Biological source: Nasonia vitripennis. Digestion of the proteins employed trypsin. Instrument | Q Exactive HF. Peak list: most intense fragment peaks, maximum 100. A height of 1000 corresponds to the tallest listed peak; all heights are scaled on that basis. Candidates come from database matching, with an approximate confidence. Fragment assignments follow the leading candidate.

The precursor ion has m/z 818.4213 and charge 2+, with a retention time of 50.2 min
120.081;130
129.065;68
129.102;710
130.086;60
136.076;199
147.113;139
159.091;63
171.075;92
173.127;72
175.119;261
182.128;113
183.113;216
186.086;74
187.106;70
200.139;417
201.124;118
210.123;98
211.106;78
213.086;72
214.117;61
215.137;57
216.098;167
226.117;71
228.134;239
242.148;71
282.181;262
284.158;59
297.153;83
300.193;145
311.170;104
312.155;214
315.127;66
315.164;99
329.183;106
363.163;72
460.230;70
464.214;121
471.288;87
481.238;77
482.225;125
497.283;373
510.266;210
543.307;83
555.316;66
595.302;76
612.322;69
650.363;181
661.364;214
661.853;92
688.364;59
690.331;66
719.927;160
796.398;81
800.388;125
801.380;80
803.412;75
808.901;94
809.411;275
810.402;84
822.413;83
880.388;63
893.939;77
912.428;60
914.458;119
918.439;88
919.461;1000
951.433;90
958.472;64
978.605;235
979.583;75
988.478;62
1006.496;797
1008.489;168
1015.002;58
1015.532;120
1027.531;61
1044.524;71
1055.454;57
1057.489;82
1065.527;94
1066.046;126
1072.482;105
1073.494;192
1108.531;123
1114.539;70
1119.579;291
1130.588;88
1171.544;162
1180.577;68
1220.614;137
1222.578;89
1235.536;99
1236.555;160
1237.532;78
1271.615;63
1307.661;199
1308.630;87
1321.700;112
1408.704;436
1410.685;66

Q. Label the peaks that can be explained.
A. y1 +R at 175.12, y5 at 650.36, y7 +GD at 822.41, y8 +P at 919.46, y8 2+ at 460.23, y9 +S at 1006.50, y10 +L at 1119.58, y11 +T at 1220.61, y12 +S at 1307.66, y13 +T at 1408.70, b2 +QV at 228.13, b3 +T at 329.18, b11 at 1114.54, y9-H2O at 988.48, b2-H2O at 210.12, b2-NH3 at 211.11, b3-H2O at 311.17, b3-NH3 at 312.16, a2 at 200.14, precursor-H2O 2+ at 809.41, immonium Y at 136.08

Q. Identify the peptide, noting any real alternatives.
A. QVTSTLSPGDQLYAR (confident, 99%)

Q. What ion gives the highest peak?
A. m/z 919.461 is assigned as y8, that is, the last 8 residues (PGDQLYAR), charge 1+.

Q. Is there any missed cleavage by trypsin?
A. None present.